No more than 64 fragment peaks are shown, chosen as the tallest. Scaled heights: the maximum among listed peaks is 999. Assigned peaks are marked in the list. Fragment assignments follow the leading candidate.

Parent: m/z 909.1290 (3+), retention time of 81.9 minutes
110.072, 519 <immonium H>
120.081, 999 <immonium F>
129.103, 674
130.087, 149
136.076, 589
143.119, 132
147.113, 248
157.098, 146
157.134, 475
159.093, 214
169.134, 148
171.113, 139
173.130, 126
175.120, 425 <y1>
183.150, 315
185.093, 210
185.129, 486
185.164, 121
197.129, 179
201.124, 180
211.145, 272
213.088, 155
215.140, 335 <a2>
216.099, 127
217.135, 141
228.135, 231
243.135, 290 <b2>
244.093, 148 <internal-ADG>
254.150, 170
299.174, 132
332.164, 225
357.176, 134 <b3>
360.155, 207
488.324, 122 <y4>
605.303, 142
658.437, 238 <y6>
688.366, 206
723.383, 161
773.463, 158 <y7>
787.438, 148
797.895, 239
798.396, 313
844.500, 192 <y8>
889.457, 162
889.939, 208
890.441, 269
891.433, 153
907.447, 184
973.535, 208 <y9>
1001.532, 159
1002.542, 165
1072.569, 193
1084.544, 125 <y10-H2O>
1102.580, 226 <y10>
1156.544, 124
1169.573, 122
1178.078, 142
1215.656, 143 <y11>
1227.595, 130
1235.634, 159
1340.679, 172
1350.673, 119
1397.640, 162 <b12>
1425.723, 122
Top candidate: IENVEGLNHFDEILEEADGIILSR
Chance of being right: 90%
Also possible: none
Theoretical neutral mass: 2724.3606 Da
Explained intensity: 31%
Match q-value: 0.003
Observed mass: 2724.365 Da

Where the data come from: Protein cleavage by trypsin. Fragmentation: HCD.